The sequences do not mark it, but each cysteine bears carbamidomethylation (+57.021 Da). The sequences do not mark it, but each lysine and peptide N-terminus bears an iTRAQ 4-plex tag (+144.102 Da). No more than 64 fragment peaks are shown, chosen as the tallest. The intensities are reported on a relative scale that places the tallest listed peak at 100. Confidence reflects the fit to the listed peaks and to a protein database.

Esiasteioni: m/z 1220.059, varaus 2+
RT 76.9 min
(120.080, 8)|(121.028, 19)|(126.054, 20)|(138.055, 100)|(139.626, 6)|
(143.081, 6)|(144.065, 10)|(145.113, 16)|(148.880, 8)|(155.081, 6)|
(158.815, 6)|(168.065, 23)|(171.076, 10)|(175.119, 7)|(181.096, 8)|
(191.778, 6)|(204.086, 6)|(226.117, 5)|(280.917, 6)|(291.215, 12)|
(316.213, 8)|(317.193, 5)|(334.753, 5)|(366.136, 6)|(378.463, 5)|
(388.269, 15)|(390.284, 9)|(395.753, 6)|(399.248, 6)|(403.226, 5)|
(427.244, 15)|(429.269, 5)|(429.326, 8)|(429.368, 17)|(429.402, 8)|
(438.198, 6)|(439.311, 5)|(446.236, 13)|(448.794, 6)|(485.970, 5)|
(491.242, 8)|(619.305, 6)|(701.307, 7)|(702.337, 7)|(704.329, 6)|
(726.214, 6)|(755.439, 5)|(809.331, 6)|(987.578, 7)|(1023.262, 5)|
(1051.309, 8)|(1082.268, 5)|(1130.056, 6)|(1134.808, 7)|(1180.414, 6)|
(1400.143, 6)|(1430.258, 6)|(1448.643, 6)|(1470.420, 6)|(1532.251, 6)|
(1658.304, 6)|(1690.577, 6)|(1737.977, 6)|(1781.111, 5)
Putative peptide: M[Oxidation]AQQM[Oxidation]LDLEEQLEEEEAAR [90%]
Elemental formula: C96[13C]3H163N26[15N]O40S2; Explained intensity: 11%; Cleavages seen: 6 of 18; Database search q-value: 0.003; Protein: Myosin-11 (MYH11, P35749); Position in protein: 948-966; Residues the ladder does not order: M1-Q3, M5-E13
Peak annotations: 175.12 = y1, 317.19 = y3, 446.24 = y4, 704.33 = y6, 491.24 = b3, 619.31 = b4, 427.24 = b3-CH4SO, 702.34 = b5-CH4SO

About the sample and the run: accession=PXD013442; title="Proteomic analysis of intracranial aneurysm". Source species: Homo sapiens. Conditions of this sample: material: brain vessel tissue; groups in itraq mix: control and three intracranial aneurysm subgroups (pooled). The sample was digested using trypsin. Spectra were acquired by HCD fragmentation; the instrument was LTQ Orbitrap.